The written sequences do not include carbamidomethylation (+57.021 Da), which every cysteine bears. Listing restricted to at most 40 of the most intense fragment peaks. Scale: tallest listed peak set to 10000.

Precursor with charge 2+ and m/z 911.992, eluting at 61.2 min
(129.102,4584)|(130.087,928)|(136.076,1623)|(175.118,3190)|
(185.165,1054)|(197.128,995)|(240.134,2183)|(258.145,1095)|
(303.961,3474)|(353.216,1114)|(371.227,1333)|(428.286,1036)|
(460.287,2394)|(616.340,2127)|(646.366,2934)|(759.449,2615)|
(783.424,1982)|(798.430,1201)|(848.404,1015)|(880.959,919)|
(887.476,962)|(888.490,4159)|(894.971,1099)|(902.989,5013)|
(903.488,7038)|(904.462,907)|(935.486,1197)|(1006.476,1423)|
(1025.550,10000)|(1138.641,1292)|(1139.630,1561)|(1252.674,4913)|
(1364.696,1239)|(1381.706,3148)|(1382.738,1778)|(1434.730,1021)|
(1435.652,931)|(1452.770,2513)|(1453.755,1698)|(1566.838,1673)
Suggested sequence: EKLAENIHELWALTR [near certain]
PTMs: none
Chemical formula: C82H131N23O24
Intensity explained: 65%
Order taken from the database: E1-K2, L13-T14
Peak assignments:
- y1, 175.118
- b2-H2O, 240.134
- b2, 258.145
- b3-H2O, 353.216
- b3, 371.227
- y4, 460.287
- y5, 646.366
- y6, 759.449
- y13++, 783.424
- b7, 798.430
- y7, 888.490
- precursor-H2O++, 902.989
- precursor-H2O++ isotope, 903.488
- b8, 935.486
- y8, 1025.550
- y9, 1138.641
- y10, 1252.674
- y11-NH3, 1364.696
- y11, 1381.706
- b12, 1434.730

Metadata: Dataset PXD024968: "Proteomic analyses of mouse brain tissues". Sample organism: Mus musculus. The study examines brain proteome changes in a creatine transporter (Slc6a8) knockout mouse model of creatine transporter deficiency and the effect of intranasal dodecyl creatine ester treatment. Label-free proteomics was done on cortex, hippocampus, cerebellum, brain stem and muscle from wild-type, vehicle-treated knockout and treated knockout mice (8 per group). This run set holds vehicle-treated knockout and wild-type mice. The sample was digested using trypsin. Setup: Q Exactive HF, HCD.